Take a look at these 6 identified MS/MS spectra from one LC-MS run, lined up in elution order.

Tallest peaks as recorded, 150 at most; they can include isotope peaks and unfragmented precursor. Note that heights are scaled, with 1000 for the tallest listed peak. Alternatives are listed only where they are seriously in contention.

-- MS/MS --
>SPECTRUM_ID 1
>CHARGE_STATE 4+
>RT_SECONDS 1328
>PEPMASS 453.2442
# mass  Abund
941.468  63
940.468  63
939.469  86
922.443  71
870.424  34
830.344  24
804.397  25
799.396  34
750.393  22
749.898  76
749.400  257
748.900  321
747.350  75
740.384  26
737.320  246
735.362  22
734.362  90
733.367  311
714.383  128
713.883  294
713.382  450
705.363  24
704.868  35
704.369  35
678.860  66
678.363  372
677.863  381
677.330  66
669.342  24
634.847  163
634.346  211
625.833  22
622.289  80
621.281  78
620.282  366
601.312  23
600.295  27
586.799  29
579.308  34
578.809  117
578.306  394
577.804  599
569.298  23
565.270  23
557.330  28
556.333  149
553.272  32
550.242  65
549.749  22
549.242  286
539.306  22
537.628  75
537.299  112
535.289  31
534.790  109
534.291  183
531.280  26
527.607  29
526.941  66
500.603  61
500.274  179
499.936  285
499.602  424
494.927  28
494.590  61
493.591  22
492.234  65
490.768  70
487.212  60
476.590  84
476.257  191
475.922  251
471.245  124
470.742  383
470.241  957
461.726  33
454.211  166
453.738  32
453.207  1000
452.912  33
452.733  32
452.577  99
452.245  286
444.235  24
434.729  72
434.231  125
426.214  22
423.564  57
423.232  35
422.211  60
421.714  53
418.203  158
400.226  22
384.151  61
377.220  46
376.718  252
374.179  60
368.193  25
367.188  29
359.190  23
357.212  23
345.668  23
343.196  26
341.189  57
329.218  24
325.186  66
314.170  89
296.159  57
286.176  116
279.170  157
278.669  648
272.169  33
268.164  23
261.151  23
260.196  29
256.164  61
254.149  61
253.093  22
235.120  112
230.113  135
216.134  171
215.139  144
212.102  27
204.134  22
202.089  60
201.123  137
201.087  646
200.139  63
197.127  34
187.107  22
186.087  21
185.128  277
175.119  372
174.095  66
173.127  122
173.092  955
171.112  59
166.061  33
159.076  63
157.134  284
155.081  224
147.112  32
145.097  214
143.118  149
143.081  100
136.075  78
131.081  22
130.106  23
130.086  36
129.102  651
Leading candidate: AEIAASLSKPGGGDQRPR (99%)
Calculated mass: 1808.9493 Da
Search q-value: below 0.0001
Assigned peaks:
470.241: y(9)++
173.092: a(2)+
278.669: y(4)++
201.087: b(2)+
577.804: y(11)++
713.382: y(14)++
499.602: y(15)+++
578.306: y(11)++ M+1
470.742: y(9)++ M+1
677.863: y(13)++
175.119: y(1)+
678.363: y(13)++ M+1
748.900: y(15)++
713.883: y(14)++ M+1
499.936: y(15)+++ M+1
157.134: internal IA-CO
185.128: internal IA
749.400: y(15)++ M+1
475.922: y(14)+++
155.081: internal PG
634.346: y(12)++
476.257: y(14)+++ M+1
534.291: y(10)++
500.274: y(15)+++ M+2
216.134: internal SK
634.847: y(12)++ M+1
279.170: y(4)++ M+1
556.333: y(4)+
201.123: internal SL
230.113: internal AAS
714.383: y(14)++ M+2
471.245: y(9)++ M+2
173.127: internal SL-CO
578.809: y(11)++ M+2
286.176: a(3)+
537.299: y(16)+++
534.790: y(10)++ M+1
143.081: internal AA
314.170: b(3)+
939.469: y(9)+
476.590: y(14)+++ M+2
749.898: y(15)++ M+2
922.443: y(9)-NH3+
174.095: a(2)+ M+1
678.860: y(13)++ M+2
941.468: y(9)+ M+2
940.468: y(9)+ M+1
159.076: internal AS
256.164: internal IAA
384.151: internal PGGGD
202.089: b(2)+ M+1
296.159: b(3)-H2O+
421.714: y(8)++
423.232: y(12)+++
704.369: y(14)-H2O++
704.868: y(14)-H2O++ M+1
579.308: y(11)++ M+3
272.169: y(2)+
461.726: y(9)-NH3++
535.289: y(10)++ M+2
212.102: internal PGG
343.196: internal IAAS
740.384: y(15)-NH3++
669.342: y(13)-NH3++
705.363: y(14)-H2O++ M+2
329.218: internal LSK
359.190: internal ASLS
750.393: y(15)++ M+3
131.081: internal AS-CO
539.306: y(4)-NH3+
625.833: y(12)-NH3++
Probably mixed in: TALAMGADR (2+), giving b(4)+ 357.212, y(4)+ 418.203, y(5)+ 549.242, y(6)+ 620.282, y(7)+ 733.367, y(8)+ 804.397

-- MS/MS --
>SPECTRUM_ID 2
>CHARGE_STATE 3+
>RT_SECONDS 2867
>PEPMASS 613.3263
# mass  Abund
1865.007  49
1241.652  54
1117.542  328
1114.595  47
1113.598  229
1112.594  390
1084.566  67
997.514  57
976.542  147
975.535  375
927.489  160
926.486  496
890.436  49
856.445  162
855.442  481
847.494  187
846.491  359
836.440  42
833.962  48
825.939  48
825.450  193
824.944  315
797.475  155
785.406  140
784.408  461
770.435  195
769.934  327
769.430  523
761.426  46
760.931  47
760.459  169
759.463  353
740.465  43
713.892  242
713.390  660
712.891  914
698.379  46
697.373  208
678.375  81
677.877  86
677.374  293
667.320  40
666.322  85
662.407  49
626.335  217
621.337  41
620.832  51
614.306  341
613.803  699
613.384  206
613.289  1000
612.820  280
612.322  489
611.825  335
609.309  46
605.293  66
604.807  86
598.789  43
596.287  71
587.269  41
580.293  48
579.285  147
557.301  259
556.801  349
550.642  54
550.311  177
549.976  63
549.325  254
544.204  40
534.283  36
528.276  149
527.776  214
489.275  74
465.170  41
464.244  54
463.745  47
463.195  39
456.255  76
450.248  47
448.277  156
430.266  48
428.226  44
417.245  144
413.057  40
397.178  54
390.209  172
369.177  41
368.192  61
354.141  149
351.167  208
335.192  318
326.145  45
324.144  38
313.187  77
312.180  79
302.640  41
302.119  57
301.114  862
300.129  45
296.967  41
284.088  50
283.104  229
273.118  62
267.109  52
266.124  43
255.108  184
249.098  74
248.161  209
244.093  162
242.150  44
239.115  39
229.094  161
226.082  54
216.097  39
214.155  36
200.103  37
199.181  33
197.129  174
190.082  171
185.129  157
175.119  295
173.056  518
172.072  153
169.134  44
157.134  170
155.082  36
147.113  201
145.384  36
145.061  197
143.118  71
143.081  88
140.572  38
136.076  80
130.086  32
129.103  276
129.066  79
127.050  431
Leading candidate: GDQIAIQHESPITLSTK (99%)
Calculated mass: 1836.9581 Da
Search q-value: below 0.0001
Assigned peaks:
712.891: y(13)++
301.114: b(3)+
713.390: y(13)++ M+1
769.430: y(14)++
173.056: b(2)+
1112.594: y(10)+
975.535: y(9)+
846.491: y(8)+
759.463: y(7)+
556.801: y(10)++
769.934: y(14)++ M+1
335.192: y(3)+
824.944: y(15)-NH3++
677.374: y(12)++
129.103: y(1)-H2O+
557.301: y(10)++ M+1
549.325: y(5)+
713.892: y(13)++ M+2
283.104: b(3)-H2O+
1113.598: y(10)+ M+1
248.161: y(2)+
147.113: y(1)+
145.061: a(2)+
770.435: y(14)++ M+2
825.450: y(15)-NH3++ M+1
847.494: y(8)+ M+1
157.134: internal IA-CO
760.459: y(7)+ M+1
244.093: internal DQ
185.129: internal IA
448.277: y(4)+
354.141: internal HES
976.542: y(9)+ M+1
677.877: y(12)++ M+1
678.375: y(12)++ M+2
313.187: internal QIA
249.098: internal HE-H2O
273.118: a(3)+
302.119: b(3)+ M+1
267.109: internal HE
620.832: y(11)++
284.088: b(3)-NH3+
662.407: y(6)+
430.266: y(4)-H2O+
1114.595: y(10)+ M+2
450.248: internal AIQH
242.150: internal QI
266.124: internal QH
621.337: y(11)++ M+1
216.097: internal DQ-CO
239.115: internal HE-CO
214.155: internal QI-CO
130.086: y(1)-NH3+

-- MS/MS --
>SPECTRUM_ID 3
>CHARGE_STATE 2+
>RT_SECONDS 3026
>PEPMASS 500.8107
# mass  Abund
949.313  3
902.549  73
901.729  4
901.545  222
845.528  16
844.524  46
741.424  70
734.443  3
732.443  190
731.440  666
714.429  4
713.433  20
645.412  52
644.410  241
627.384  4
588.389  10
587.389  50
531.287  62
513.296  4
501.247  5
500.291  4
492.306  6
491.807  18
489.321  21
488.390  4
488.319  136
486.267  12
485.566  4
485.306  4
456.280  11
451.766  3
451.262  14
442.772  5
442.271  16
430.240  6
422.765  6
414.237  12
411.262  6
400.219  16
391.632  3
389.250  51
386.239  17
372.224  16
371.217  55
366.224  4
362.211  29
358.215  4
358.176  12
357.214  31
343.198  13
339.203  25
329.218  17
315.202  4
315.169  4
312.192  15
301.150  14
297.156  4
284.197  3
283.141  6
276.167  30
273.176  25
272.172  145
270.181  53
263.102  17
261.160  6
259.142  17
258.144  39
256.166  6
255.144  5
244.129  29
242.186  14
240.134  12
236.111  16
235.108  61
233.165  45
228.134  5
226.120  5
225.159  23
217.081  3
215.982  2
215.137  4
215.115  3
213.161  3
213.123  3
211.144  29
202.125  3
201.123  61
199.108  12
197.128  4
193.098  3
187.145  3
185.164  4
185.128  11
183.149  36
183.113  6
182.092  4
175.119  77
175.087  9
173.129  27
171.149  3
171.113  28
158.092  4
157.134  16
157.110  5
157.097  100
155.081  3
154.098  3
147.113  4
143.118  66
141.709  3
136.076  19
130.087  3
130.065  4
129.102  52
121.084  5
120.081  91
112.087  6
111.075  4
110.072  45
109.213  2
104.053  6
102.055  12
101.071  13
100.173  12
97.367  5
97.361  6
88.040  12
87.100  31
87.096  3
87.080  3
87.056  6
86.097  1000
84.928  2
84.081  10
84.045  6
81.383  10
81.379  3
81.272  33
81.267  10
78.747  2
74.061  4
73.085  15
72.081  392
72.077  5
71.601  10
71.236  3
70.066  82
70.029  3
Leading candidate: VGISGVVLTR (99%)
Calculated mass: 999.6077 Da
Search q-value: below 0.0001
Assigned peaks:
86.097: imm(L/I)
731.440: y(7)+
72.081: imm(V)
644.410: y(6)+
901.545: y(9)+
732.443: y(7)+ M+1
488.319: y(4)+
157.097: b(2)+
175.119: y(1)+
902.549: y(9)+ M+1
143.118: internal GI-CO
201.123: internal IS
270.181: b(3)+
645.412: y(6)+ M+1
129.102: a(2)+
389.250: y(3)+
587.389: y(5)+
844.524: y(8)+
258.144: internal GIS
357.214: b(4)+
276.167: y(2)+
244.129: internal SGV
171.113: internal GI
173.129: internal IS-CO
339.203: b(4)-H2O+
489.321: y(4)+ M+1
713.433: y(7)-H2O+
491.807: prec-H2O++
259.142: y(2)-NH3+
386.239: a(5)+
329.218: a(4)+
845.528: y(8)+ M+1
442.271: y(9)-H2O++
73.085: imm(V) M+1
242.186: a(3)+
343.198: internal SGVV
414.237: b(5)+
240.134: internal GIS-H2O
588.389: y(5)+ M+1
492.306: prec-H2O++ M+1
422.765: y(8)++
112.087: imm(R-NH3)
256.166: internal GVV
183.113: internal IS-H2O
157.110: y(1)-H2O+
442.772: y(9)-H2O++ M+1
226.120: internal SGV-H2O
74.061: imm(T)
158.092: y(1)-NH3+
197.128: internal LT-H2O
627.384: y(6)-NH3+
366.224: y(7)++
315.169: internal GISG
185.164: internal VL-CO
358.215: b(4)+ M+1
215.137: internal LT
202.125: internal IS M+1
213.161: internal VL
187.145: internal LT-CO

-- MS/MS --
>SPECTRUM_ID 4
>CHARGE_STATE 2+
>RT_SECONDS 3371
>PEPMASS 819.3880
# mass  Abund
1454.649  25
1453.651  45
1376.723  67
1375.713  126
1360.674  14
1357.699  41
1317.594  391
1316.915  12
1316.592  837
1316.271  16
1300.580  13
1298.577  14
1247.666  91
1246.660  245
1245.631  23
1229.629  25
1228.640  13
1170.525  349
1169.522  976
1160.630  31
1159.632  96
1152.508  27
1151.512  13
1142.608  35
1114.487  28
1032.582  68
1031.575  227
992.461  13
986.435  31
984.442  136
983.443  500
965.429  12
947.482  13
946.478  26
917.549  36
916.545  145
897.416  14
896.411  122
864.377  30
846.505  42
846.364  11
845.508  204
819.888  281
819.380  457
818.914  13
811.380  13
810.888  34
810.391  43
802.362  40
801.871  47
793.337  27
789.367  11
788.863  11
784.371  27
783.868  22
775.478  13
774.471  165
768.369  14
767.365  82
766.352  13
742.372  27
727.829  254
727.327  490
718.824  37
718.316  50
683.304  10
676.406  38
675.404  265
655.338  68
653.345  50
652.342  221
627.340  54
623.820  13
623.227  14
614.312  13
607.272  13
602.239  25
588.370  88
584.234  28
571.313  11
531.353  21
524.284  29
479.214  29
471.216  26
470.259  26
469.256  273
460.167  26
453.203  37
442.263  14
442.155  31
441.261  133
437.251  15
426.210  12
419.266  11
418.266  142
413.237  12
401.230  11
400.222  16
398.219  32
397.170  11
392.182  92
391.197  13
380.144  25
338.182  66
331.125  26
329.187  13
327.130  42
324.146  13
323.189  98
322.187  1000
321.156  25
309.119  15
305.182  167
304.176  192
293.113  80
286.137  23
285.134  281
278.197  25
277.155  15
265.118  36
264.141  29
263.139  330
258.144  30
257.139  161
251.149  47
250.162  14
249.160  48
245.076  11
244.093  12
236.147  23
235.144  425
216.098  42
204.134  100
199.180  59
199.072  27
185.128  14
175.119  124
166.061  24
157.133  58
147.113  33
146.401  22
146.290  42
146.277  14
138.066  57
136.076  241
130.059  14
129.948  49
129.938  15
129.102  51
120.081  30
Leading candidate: ALHFWSEDQSVYR (99%)
Calculated mass: 1636.7634 Da
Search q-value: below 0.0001
Assigned peaks:
322.187: b(3)+
1169.522: y(9)+
1316.592: y(10)+
983.443: y(8)+
727.327: y(11)++
1317.594: y(10)+ M+1
1170.525: y(9)+ M+1
285.134: internal HF
469.256: b(4)+
727.829: y(11)++ M+1
136.076: imm(Y)
652.342: y(5)+
304.176: b(3)-H2O+
257.139: internal HF-CO
984.442: y(8)+ M+1
441.261: a(4)+
175.119: y(1)+
896.411: y(7)+
323.189: b(3)+ M+1
767.365: y(6)+
655.338: b(5)+
338.182: y(2)+
157.133: a(2)+
627.340: a(5)+
653.345: y(5)+ M+1
718.316: y(11)-H2O++
251.149: internal LH
1453.651: y(11)+
810.391: prec-H2O++
216.098: internal QS
810.888: prec-H2O++ M+1
398.219: internal LHF
986.435: b(8)+
120.081: imm(F)
258.144: internal HF-CO M+1
524.284: y(4)+
1114.487: b(9)+
742.372: b(6)+
784.371: y(12)++ M+1
471.216: internal HFW
470.259: b(4)+ M+1
460.167: internal SEDQ
331.125: internal DQS
321.156: y(2)-NH3+
1454.649: y(11)+ M+1
286.137: internal HF M+1
783.868: y(12)++
437.251: y(3)+
897.416: y(7)+ M+1
442.263: a(4)+ M+1
768.369: y(6)+ M+1
1298.577: y(10)-H2O+
185.128: b(2)+
1151.512: y(9)-H2O+
965.429: y(8)-H2O+
244.093: internal DQ
245.076: internal ED
Probably mixed in: VYESQDAAVSGILTGK (2+), giving y(1)+ 147.113, y(2)+ 204.134, b(2)+ 263.139, y(3)+ 305.182, b(3)+ 392.182, y(4)+ 418.266, b(4)+ 479.214, y(5)+ 531.353, y(6)+ 588.370, b(5)+ 607.272, y(7)+ 675.404, y(8)+ 774.471, b(7)+ 793.337, y(9)+ 845.508, b(8)+ 864.377, y(10)+ 916.545, y(11)+ 1031.575, y(12)+ 1159.632, y(13)+ 1246.660, y(14)+ 1375.713

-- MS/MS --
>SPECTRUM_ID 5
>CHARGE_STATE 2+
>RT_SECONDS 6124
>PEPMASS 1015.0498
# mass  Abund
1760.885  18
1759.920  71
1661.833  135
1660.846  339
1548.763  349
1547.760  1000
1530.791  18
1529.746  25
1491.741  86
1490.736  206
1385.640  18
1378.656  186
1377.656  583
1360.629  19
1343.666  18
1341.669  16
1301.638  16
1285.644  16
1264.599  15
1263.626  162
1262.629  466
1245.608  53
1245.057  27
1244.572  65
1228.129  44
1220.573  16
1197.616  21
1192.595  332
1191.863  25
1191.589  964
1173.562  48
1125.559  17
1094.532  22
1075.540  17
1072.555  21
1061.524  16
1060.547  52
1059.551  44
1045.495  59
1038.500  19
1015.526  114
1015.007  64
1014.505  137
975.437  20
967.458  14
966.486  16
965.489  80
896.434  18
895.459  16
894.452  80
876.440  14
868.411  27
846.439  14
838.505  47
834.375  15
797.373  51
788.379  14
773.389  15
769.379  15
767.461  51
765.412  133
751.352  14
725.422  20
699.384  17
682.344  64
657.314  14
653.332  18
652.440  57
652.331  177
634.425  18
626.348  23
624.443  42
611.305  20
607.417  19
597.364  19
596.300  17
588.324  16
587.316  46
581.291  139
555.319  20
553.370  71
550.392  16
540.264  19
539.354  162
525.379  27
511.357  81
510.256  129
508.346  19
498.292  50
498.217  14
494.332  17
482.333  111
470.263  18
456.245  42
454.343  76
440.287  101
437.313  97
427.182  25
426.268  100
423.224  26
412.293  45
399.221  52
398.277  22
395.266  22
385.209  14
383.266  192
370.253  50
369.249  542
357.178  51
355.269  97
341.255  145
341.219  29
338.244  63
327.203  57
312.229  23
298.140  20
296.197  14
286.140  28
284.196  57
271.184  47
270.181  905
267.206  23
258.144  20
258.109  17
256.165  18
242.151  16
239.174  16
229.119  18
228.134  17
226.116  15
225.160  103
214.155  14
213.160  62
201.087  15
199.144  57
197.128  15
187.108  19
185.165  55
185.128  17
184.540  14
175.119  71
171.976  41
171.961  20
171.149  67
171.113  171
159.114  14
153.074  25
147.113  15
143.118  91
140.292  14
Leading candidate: GIVVLGLDAPEAELAASFEK (99%)
Calculated mass: 2028.0779 Da
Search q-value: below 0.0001
Assigned peaks:
1547.760: y(15)+
1191.589: y(11)+
270.181: b(3)+
1377.656: y(13)+
369.249: b(4)+
1262.629: y(12)+
1548.763: y(15)+ M+1
1660.846: y(16)+
1192.595: y(11)+ M+1
1490.736: y(14)+
383.266: internal VLGL
1378.656: y(13)+ M+1
652.331: y(6)+
171.113: b(2)+
1263.626: y(12)+ M+1
539.354: b(6)+
341.255: a(4)+
581.291: y(5)+
765.412: y(7)+
510.256: y(4)+
482.333: b(5)+
143.118: a(2)+
1491.741: y(14)+ M+1
511.357: a(6)+
894.452: y(8)+
965.489: y(9)+
1759.920: y(17)+
171.149: internal VV-CO
213.160: internal IV
284.196: internal LGL
199.144: internal VV
652.440: b(7)+
185.165: internal IV-CO
1245.608: y(12)-NH3+
399.221: internal LGLD
767.461: b(8)+
357.178: internal GLDA
370.253: b(4)+ M+1
838.505: b(9)+
271.184: b(3)+ M+1
624.443: a(7)+
286.140: internal GLD
423.224: y(3)+
427.182: internal PEAE
1529.746: y(15)-H2O+
312.229: internal IVV
1094.532: y(10)+
298.140: internal APE
258.144: y(2)-H2O+
611.305: internal PEAELA
540.264: internal PEAEL
1360.629: y(13)-NH3+
653.332: y(6)+ M+1
229.119: internal LD
256.165: internal LAA
634.425: b(7)-H2O+
596.300: y(11)++
185.128: internal LA
966.486: y(9)+ M+1
895.459: y(8)+ M+1
201.087: internal EA
147.113: y(1)+
385.209: internal AELA
876.440: y(8)-H2O+

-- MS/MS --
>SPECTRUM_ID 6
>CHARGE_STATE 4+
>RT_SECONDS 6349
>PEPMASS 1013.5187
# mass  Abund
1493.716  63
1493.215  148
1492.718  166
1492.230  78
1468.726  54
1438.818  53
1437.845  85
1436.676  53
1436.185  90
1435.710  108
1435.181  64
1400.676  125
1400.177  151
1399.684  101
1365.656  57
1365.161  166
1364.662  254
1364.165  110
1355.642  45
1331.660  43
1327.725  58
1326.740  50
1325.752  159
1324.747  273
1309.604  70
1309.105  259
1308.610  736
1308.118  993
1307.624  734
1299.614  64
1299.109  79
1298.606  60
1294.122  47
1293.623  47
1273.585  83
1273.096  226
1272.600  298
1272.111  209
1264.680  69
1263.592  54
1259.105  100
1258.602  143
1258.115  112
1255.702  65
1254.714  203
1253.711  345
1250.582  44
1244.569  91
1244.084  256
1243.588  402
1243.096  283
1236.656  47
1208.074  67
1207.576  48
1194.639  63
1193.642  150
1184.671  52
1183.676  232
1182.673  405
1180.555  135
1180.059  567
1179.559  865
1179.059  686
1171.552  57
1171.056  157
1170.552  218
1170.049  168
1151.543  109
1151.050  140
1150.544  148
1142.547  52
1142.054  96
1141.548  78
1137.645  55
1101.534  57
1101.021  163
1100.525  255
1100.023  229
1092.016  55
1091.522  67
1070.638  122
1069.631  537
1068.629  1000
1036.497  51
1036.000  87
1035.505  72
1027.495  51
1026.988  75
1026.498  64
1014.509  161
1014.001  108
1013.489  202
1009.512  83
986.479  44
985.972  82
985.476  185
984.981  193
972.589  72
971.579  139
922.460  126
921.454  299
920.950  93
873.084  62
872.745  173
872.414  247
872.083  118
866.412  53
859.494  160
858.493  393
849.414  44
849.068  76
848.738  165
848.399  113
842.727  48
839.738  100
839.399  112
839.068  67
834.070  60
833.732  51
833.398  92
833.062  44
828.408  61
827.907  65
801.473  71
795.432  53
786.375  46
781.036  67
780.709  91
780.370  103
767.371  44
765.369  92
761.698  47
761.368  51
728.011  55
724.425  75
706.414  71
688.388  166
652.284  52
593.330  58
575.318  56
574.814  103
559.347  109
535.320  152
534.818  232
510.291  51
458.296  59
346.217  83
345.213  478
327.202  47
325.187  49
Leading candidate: WAQEHLGVPVVDHWWQTETGWAIAANPIGIETLPTK (99%)
Calculated mass: 4050.0428 Da
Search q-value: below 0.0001
Assigned peaks:
1068.629: y(10)+
1308.118: b(22)++ M+1
1179.559: b(20)++ M+1
1308.610: b(22)++ M+2
1307.624: b(22)++
1179.059: b(20)++
1180.059: b(20)++ M+2
1069.631: y(10)+ M+1
345.213: y(3)+
1182.673: y(11)+
858.493: y(8)+
1253.711: y(12)+
921.454: b(8)+
1324.747: y(13)+
1309.105: b(22)++ M+3
1100.525: b(18)++ M+1
1364.662: b(23)++ M+1
872.414: b(22)+++ M+1
1183.676: y(11)+ M+1
534.818: y(10)++
1100.023: b(18)++
1170.552: b(20)-H2O++ M+1
1272.111: b(21)++
1254.714: y(12)+ M+1
984.981: b(16)++
985.476: b(16)++ M+1
872.745: b(22)+++ M+2
1170.049: b(20)-H2O++
688.388: y(6)+
1365.161: b(23)++ M+2
1492.718: b(26)++ M+1
848.738: b(21)+++ M+1
1101.021: b(18)++ M+2
859.494: y(8)+ M+1
1325.752: y(13)+ M+1
1171.056: b(20)-H2O++ M+2
535.320: y(10)++ M+1
1400.177: b(24)++ M+1
1150.544: b(19)++
1493.215: b(26)++ M+2
1151.050: b(19)++ M+1
971.579: y(9)+
1180.555: b(20)++ M+3
922.460: b(8)+ M+1
1400.676: b(24)++ M+2
1070.638: y(10)+ M+2
872.083: b(22)+++
848.399: b(21)+++
1364.165: b(23)++
559.347: y(5)+
1151.543: b(19)++ M+2
1399.684: b(24)++
1142.054: b(19)-H2O++ M+1
920.950: b(15)++
765.369: b(6)+
1036.000: b(17)++ M+1
1437.845: y(14)+
346.217: y(3)+ M+1
985.972: b(16)++ M+2
1299.109: b(22)-H2O++ M+1
1492.230: b(26)++
1141.548: b(19)-H2O++
849.068: b(21)+++ M+2
1035.505: b(17)++
972.589: y(9)+ M+1
801.473: y(7)+
1091.522: b(18)-NH3++
827.907: b(14)++
1026.498: b(17)-H2O++
1435.181: b(25)++
1299.614: b(22)-H2O++ M+2
1493.716: b(26)++ M+3
873.084: b(22)+++ M+3
828.408: b(14)++ M+1
1298.606: b(22)-H2O++
458.296: y(4)+
1171.552: b(20)-H2O++ M+3
1365.656: b(23)++ M+3
1092.016: b(18)-NH3++ M+1
1263.592: b(21)-NH3++
1468.726: b(13)+
1184.671: y(11)+ M+2
652.284: b(5)+
1142.547: b(19)-H2O++ M+2
1036.497: b(17)++ M+2
510.291: internal PIGIE
325.187: internal NPI
327.202: y(3)-H2O+
786.375: b(20)+++
1355.642: b(23)-NH3++
986.479: b(16)++ M+3
767.371: b(19)+++
1331.660: b(12)+

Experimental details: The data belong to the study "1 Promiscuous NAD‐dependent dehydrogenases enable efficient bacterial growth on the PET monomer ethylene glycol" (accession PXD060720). Sample organism: Paracoccus denitrificans SD1. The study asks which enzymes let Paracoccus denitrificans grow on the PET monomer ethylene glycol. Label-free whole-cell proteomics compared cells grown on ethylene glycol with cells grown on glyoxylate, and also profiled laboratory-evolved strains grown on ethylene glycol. Conditions of this sample: material: cells. Enzyme used for proteolysis: trypsin. Acquisition: HCD on Orbitrap Exploris 480.